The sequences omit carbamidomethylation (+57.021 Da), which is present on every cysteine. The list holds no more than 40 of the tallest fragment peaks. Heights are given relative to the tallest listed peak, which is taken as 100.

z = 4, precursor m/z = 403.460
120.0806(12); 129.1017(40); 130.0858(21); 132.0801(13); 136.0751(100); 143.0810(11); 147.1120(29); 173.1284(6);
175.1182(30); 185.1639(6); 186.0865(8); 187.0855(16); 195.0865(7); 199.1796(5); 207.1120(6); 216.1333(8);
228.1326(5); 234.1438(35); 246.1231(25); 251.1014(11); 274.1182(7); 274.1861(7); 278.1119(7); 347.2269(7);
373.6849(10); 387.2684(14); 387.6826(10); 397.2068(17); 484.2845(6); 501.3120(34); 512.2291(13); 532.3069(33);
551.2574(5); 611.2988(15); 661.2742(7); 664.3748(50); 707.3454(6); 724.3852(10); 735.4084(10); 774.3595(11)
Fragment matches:
* 136.0751 = immonium Y
* 129.1017 = y1-H2O
* 234.1438 = y2
* 147.1120 = y1
* 130.0858 = y1-NH3
* 397.2068 = y3
* 611.2988 = y5
* 512.2291 = y4
* 251.1014 = int. YS
* 774.3595 = b7
* 387.6826 = b7++
* 724.3852 = y6
* 216.1333 = y2-H2O
* 195.0865 = int. HG
* 228.1326 = b2
Ranked matches: {"LNTNHGHILVDYSK": "99%"}
Molecular formula: C71H111N21O22; Monoisotopic mass: 1609.8213 Da; Intensity explained: 49%; Bond coverage: 8 of 13; Precursor neutral mass: 1609.811 Da

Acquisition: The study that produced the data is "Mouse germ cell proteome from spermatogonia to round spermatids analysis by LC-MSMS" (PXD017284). Species: Mus musculus. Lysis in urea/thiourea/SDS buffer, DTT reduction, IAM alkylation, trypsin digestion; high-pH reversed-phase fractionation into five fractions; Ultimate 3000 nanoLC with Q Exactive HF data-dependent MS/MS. Sample conditions: material: male germ cells; fraction: fraction 3. The peptides result from digestion with trypsin. Acquired on Q Exactive HF with HCD.